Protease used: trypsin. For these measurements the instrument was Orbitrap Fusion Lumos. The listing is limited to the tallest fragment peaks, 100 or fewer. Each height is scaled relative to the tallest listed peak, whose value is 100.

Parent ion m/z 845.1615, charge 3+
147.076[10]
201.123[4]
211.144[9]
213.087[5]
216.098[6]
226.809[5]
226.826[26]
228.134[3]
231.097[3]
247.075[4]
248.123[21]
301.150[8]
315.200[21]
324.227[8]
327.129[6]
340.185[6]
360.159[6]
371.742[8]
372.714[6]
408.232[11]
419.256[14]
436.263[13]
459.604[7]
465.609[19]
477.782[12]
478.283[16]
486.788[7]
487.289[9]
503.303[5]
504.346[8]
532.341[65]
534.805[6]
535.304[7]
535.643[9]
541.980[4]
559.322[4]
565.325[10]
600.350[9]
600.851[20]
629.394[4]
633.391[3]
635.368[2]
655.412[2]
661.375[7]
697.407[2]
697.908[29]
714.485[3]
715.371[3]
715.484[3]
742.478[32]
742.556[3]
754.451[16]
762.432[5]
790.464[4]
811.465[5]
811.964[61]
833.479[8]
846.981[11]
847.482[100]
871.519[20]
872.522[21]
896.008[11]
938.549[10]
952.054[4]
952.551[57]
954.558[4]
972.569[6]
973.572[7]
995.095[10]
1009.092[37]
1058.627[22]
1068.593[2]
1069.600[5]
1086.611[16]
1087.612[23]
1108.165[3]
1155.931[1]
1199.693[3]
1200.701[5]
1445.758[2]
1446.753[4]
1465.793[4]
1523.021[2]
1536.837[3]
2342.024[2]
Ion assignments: y1 at 147.076, y2 at 248.123, b3 at 532.341, b5 at 762.432, b8(2+) at 697.908, b9(2+) at 754.451, b10(2+) at 811.964, b11(2+) at 847.482, b12(2+) at 896.008, b13(2+) at 952.551, b14(2+) at 1009.092, b15(2+) at 1058.627, b16(2+) at 1108.165, y2-NH3 at 231.097, y3-H2O at 301.150, a3 at 504.346, int PL at 211.144, int PLI at 324.227, int AEK(tmtpro) at 633.391, int EK(tmtpro)LD at 790.464
First choice: (tmtpro)-GAVETAEK(tmtpro)LDAPLIVVATQ - very strong
Modified residues: a TMTpro tag on the N-terminus and a TMTpro tag on K8; Monoisotopic mass: 2532.4660 Da; Mass error: -1.3 ppm; Share of listed intensity explained: 48%; Backbone bonds with an ion: 13 of 18; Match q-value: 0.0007; Specificity: one end was not made by the enzyme; Order taken from the database: G1-V3, E4-T5, A6-K8